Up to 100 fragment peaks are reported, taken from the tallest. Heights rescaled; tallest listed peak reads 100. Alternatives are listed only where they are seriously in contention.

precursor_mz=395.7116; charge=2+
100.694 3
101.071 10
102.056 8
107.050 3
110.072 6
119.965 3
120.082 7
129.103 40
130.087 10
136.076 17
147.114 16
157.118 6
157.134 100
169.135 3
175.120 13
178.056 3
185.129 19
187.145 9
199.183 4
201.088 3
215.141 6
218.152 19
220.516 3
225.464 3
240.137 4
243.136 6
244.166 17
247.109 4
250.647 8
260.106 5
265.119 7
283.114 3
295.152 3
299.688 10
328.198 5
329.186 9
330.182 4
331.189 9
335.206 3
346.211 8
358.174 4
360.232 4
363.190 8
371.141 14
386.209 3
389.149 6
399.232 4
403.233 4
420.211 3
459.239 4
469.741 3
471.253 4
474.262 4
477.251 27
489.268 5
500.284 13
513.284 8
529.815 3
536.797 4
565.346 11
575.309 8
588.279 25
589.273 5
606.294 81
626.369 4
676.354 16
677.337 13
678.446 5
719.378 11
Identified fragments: 147.114 = y1 +K | 218.152 = y2 +A | 346.211 = y3 +Q | 477.251 = y4 +M | 606.294 = y5 +E | 719.378 = y6 +L | 185.129 = b2 +AL | 129.103 = y1-H2O | 130.087 = y1-NH3 | 328.198 = y3-H2O | 329.186 = y3-NH3 | 459.239 = y4-H2O | 588.279 = y5-H2O | 589.273 = y5-NH3 | 157.134 = a2 | 215.141 = internal-LE-CO | 243.136 = internal-LE | 260.106 = internal-MQ | 371.141 = internal-EMQ-H2O | 389.149 = internal-EMQ | 101.071 = immonium Q | 102.056 = immonium E
Match: ALEMQAK
P(correct): 0.99
Modifications: none
Molecular formula: C33H59N9O11S
Intensity explained: 60%
Bond coverage: 6 of 6
Source protein: Ferredoxin hydrogenase (DEACI_0833, A0A8S0WWC6)
Protein's organism: Acididesulfobacillus acetoxydans
Observed mass: 789.409 Da

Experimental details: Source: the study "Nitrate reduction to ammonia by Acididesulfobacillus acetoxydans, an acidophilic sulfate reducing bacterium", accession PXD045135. Sample organism: Acididesulfobacillus acetoxydans. The sample: strain: DSM 29876; material: cells; medium: anoxic basal medium with glycerol and yeast extract; time: mid-exponential phase; treatment: sulfate as electron acceptor (20 mM sulfate). The digesting enzyme was trypsin. Setup: Orbitrap Exploris 480, HCD.